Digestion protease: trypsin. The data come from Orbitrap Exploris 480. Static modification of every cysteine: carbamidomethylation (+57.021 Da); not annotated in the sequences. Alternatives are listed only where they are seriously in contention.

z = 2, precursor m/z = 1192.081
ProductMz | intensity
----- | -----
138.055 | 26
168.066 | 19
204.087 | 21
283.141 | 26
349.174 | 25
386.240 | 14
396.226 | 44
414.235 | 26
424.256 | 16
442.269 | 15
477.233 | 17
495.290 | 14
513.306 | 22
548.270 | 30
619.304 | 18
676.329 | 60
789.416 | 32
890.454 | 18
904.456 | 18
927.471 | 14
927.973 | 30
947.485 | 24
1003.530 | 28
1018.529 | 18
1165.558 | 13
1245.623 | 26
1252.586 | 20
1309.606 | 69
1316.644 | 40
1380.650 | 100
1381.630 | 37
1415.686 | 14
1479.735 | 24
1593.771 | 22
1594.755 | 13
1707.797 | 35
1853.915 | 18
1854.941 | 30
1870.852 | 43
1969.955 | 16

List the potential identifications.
{"AAASIVYNNVAGSM[Oxidation]AGTLGAAQSDK": "confident"}

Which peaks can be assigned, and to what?
349.17 [y3 +SDK], 477.23 [y4 +Q], 548.27 [y5 +A], 619.30 [y6 +A], 676.33 [y7 +G], 789.42 [y8 +L], 890.45 [y9 +T], 947.49 [y10 +G], 1018.53 [y11 +A], 1165.56 [y12 +M[Oxidation]], 1252.59 [y13 +S], 1309.61 [y14 +G], 1380.65 [y15 +A], 1479.74 [y16 +V], 1593.77 [y17 +N], 1707.80 [y18 +N], 1870.85 [y19 +Y], 1969.96 [y20 +V], 414.24 [b5], 513.31 [b6 +V], 904.46 [b9 +YNN], 1003.53 [b10 +V], 1594.76 [b17], 1316.64 [y15-64], 283.14 [b4-18], 396.23 [b5-18], 495.29 [b6-18], 386.24 [a5]